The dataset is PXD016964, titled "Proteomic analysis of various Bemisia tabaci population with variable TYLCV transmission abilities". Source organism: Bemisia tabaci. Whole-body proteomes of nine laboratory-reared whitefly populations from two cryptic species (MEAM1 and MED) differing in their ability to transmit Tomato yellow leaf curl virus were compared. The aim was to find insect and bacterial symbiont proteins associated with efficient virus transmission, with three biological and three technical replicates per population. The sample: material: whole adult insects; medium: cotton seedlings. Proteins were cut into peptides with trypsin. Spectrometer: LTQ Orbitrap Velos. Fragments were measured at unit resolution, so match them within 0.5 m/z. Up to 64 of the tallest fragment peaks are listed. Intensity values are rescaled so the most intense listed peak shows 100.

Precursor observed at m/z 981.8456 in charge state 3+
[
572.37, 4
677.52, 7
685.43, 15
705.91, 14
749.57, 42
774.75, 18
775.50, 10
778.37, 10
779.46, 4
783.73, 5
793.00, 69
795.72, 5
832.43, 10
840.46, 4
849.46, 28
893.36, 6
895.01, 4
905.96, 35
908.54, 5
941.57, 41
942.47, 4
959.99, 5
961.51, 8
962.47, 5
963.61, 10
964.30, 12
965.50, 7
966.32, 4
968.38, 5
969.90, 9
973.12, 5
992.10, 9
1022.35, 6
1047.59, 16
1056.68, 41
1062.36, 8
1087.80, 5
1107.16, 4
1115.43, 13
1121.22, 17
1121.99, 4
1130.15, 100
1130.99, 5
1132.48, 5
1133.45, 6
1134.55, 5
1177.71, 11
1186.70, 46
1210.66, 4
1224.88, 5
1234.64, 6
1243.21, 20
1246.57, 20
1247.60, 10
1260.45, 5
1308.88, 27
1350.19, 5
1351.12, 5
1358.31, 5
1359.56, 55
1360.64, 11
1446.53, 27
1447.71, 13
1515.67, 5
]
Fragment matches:
b5 572.37
b6 685.43
y13++ 705.91
y14++ 749.57
y7 778.37
y7 isotope 779.46
y15++ 793.00
b7 832.43
y16++ 849.46
y8 893.36
y17++ or y25+++ 905.96
y18++ 941.57
b8 or b18++ 961.51
y19++ 992.10
y9 1022.35
y20-H2O++ 1047.59
y20++ 1056.68
b9 1062.36
b10-H2O 1115.43
y21-H2O++ 1121.22
y21++ 1130.15
b10 1133.45
b10 isotope 1134.55
y22-H2O++ 1177.71
y22++ 1186.70
y23++ 1243.21
b11 1246.57
b11 isotope 1247.60
y24++ 1308.88
y25++ 1358.31
b12 1359.56
b12 isotope 1360.64
b13 1446.53
b13 isotope 1447.71
b14-H2O 1515.67
Assignment: DLVMLLFETALLSSGFALEDPQVHAAR, near certain, 99%
Mods: none
Elemental formula: C133H211N33O40S
Intensity explained: 81%
Bond coverage: 16 of 26
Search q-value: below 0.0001
Neutral mass: 2942.515 Da